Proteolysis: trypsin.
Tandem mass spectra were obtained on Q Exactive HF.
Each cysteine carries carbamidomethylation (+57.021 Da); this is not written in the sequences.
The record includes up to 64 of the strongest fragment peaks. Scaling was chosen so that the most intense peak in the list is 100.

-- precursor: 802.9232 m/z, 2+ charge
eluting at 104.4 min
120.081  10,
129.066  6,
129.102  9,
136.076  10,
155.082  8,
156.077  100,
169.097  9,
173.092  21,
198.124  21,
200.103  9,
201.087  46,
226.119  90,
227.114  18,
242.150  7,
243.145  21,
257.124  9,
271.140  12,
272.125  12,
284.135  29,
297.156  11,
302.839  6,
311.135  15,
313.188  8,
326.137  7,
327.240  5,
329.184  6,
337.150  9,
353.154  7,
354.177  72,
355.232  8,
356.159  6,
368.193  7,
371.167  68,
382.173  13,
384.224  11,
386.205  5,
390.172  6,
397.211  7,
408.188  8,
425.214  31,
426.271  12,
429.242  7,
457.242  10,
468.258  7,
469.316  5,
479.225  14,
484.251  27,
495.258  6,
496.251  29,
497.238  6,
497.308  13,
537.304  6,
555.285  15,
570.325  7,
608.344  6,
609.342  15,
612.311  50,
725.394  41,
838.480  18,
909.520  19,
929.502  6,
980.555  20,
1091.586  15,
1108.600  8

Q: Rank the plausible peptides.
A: AEAPQQAAILGAISGAH
P(correct): 99%
Competing matches: none

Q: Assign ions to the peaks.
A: y1 (156.077); internal-PQ (226.119); internal-PQQ (354.177); y4 (371.167); y7 (612.311); b2 (201.087); y8 (725.394); internal-APQQ (425.214); internal-PQQAA (496.251); y3 (284.135); y5 (484.251); internal-PQ-CO (198.124); a2 (173.092); y11 (980.555); y10 (909.520); y9 (838.480); y2 (227.114); y6 (555.285); y12-NH3 (1091.586); b5-H2O (479.225); b3 (272.125); internal-QAA (271.140); internal-APQ (297.156); internal-QAAI (384.224); internal-AP (169.097); internal-QQ (257.124); internal-QA (200.103); internal-AILG (355.232); y12 (1108.600); internal-LGA (242.150); y4-H2O (353.154); b5 (497.238); internal-GA (129.066); internal-GAIS (329.184)

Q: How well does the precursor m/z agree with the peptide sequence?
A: m/z calculated: 802.9232. Resulting error: 0.0 ppm.

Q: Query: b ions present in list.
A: b2, b3 and b5.

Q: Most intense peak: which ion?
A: The annotation at m/z 156.077 is y1, which stands for the last residue (H), charge 1+.